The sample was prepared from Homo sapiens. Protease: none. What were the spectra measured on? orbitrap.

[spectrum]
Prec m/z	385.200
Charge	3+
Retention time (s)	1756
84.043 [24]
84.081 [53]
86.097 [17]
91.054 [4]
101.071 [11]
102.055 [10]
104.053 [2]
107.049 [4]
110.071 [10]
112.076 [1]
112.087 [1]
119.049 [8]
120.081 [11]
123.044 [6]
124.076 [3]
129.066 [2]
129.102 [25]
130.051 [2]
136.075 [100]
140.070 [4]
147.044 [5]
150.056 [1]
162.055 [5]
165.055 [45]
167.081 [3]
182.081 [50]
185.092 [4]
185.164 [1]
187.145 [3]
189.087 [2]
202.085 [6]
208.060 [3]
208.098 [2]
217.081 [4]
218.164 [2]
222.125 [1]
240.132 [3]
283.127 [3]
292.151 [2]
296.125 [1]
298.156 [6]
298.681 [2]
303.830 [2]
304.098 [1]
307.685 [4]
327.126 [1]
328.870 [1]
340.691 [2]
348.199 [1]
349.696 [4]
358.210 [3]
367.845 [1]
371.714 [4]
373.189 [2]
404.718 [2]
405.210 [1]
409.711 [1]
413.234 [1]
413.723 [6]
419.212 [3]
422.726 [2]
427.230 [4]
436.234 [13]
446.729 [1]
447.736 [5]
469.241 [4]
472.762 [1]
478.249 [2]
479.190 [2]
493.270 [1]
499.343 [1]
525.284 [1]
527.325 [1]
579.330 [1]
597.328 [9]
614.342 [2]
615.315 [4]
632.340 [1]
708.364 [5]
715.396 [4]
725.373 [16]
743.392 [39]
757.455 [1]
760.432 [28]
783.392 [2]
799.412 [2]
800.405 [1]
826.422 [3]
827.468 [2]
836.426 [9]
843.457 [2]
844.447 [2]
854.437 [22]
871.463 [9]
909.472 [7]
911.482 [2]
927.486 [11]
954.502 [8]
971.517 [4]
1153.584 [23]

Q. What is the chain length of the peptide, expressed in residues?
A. 9 residues.

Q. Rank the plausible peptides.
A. KERISEQTY (0.99)

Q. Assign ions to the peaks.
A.
136.075,imm(Y)
84.081,imm(K-17)
182.081,y1
743.392,b6
84.043,imm(E-18)
1153.584,parent
854.437,b7-17
86.097,imm(L/I)
436.234,b7^2+
101.071,imm(Q)
102.055,imm(E)
871.463,b7
597.328,b5-17
954.502,b8-18
427.230,b7-18^2+
307.685,b5^2+
283.127,y2
240.132,b2-18
478.249,b8-17^2+
298.681,b5-18^2+
112.087,imm(R-17)
527.325,b4

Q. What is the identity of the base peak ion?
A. m/z 136.075 is imm(Y): the immonium ion of tyrosine.

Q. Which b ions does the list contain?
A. b4, b5, b6 and b7.